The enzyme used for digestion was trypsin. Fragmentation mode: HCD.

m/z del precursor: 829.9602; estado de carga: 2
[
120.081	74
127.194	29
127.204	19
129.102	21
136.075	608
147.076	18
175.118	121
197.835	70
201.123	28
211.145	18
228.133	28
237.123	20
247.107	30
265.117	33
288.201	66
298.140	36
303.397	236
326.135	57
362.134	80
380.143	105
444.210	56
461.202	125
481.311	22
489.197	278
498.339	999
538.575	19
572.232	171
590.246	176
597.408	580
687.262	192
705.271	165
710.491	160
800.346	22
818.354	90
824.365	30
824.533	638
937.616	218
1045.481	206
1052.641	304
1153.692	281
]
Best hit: QDVYTDINIVPILR
Confidence: 98%
Precursor error: +1.2 ppm
Bonds covered: 9 of 13
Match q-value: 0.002
Neutral mass: 1657.906 Da
Stretches of unproven order: Q1-Y4, P11-I12
Fragment assignments: 136.075 [imm. Y], 175.118 [y1], 211.145 [internal PI], 228.133 [internal IN], 237.123 [internal YT-CO], 247.107 [internal YT-H2O], 265.117 [internal YT], 288.201 [y2], 326.135 [b3-NH3], 362.134 [internal YTD-H2O], 380.143 [internal YTD], 444.210 [internal TDIN], 481.311 [y4-NH3], 489.197 [b4-NH3], 498.339 [y4], 590.246 [b5-NH3], 597.408 [y5], 705.271 [b6-NH3], 710.491 [y6], 818.354 [b7-NH3], 824.533 [y7], 937.616 [y8], 1045.481 [b9-NH3], 1052.641 [y9], 1153.692 [y10]